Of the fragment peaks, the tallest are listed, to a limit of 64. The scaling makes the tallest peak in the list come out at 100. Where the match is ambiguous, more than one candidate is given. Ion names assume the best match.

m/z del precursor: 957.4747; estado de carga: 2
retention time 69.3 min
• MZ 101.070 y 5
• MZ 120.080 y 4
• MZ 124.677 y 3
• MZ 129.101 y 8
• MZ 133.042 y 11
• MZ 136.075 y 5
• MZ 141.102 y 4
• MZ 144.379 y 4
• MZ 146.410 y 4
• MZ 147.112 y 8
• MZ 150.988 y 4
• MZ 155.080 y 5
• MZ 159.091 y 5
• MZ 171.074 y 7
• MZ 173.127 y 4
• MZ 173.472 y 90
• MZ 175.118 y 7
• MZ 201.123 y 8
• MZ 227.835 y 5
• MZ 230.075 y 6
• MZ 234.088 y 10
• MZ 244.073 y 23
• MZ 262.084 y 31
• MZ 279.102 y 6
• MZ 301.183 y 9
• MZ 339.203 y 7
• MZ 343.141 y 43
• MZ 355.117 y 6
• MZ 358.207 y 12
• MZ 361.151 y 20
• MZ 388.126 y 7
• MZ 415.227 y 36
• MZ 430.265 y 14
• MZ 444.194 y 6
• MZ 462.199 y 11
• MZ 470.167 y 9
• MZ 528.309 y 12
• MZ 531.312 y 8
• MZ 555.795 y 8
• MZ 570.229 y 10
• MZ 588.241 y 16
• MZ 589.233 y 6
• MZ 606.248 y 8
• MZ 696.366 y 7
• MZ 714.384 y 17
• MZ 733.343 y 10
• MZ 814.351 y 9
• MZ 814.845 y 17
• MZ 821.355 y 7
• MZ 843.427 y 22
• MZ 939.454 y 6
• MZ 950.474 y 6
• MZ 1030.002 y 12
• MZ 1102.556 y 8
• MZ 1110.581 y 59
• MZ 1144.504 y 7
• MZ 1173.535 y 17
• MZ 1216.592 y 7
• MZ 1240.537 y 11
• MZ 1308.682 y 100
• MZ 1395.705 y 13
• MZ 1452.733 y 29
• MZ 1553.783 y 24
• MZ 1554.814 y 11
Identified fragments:
  1308.68 y_13+
  1110.58 y_11+
  343.14 b_3-H2O+
  415.23 y_5+
  262.08 b_2+
  1452.73 y_15+
  1553.78 y_16+
  244.07 b_2-H2O+
  843.43 y_8+
  361.15 b_3+
  714.38 y_7+
  588.24 b_6-H2O+
  1395.71 y_14+
  358.21 y_4+
  528.31 y_6+
  462.20 b_4+
  133.04 a_1+
  234.09 a_2+
  301.18 y_3+
  606.25 b_6+
  147.11 y_1+
  129.10 y_1-H2O+
  201.12 internal TV
  555.80 y_11++
  696.37 internal PAVEWI
  444.19 b_4-H2O+
  159.09 Imm-W
  155.08 internal GP
  173.13 internal TV-CO
Potential peptides:
* C(cam)TVTGSPTPAVEWIGGPGK | 99%
Modifications: carbamidomethylation on C1
Mass error: -0.2 ppm
Intensity explained: 62%
Protein: Basement membrane-specific heparan sulfate proteoglycan core-like protein (ROHU_029862, A0A498LVR7)
Organism: Labeo rohita

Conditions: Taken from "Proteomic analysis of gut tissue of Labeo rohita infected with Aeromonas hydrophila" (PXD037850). organism=Labeo rohita. Sample conditions: material: intestine tissue; treatment: vehicle (PBS injection); time: 48 hours post infection. Protease used: trypsin. Measured on Orbitrap Fusion (HCD).